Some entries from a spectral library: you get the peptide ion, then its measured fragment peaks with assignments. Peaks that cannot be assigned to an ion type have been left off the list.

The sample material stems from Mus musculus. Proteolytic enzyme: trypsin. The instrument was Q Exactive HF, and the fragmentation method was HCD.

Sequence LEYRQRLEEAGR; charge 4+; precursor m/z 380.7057
674.352(0.015) "y6"
630.828(0.019) "y10-NH3²⁺"
609.322(0.034) "b9²⁺"
561.270(0.045) "y5"
549.297(0.017) "y9-NH3²⁺"
543.258(0.013) "y5-H2O"
479.757(0.035) "y8²⁺"
469.577(1.000) "y11³⁺"
432.222(0.052) "y4"
426.562(0.504) "y10³⁺"
372.208(0.012) "y9³⁺"
303.178(0.055) "y3"
243.134(0.014) "b2"
232.141(0.019) "y2"
215.140(0.054) "a2"
175.119(0.043) "y1"
158.093(0.020) "y1-NH3"
136.076(0.083) "immonium Y"
112.087(0.017) "immonium R-NH3"
102.055(0.054) "immonium E"
Est. probability: 0.99

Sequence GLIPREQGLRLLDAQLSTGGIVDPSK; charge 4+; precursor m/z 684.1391
1038.580(0.086) "b20²⁺"
960.502(0.148) "y10"
931.036(0.074) "b17²⁺"
922.531(0.101) "b17-NH3²⁺"
922.030(0.081) "b17-H2O²⁺"
888.022(0.220) "b16²⁺ isotope"
887.524(0.163) "b16²⁺"
830.980(1.000) "b15²⁺"
772.422(0.318) "y8"
766.951(0.260) "b14²⁺"
731.434(0.255) "b13²⁺"
658.380(0.036) "y6"
545.294(0.144) "y5"
446.225(0.114) "y4"
331.198(0.445) "y3"
313.187(0.037) "y3-H2O"
284.198(0.034) "b3"
234.145(0.048) "y2"
201.124(0.040) "int(LS)"
173.128(0.038) "int(LS-CO)"
171.113(0.052) "b2"
147.113(0.139) "y1"
143.118(0.083) "a2"
130.087(0.066) "y1-NH3"
129.103(0.096) "y1-H2O"
102.056(0.037) "immonium E"
101.071(0.143) "immonium Q"
Est. probability: 0.99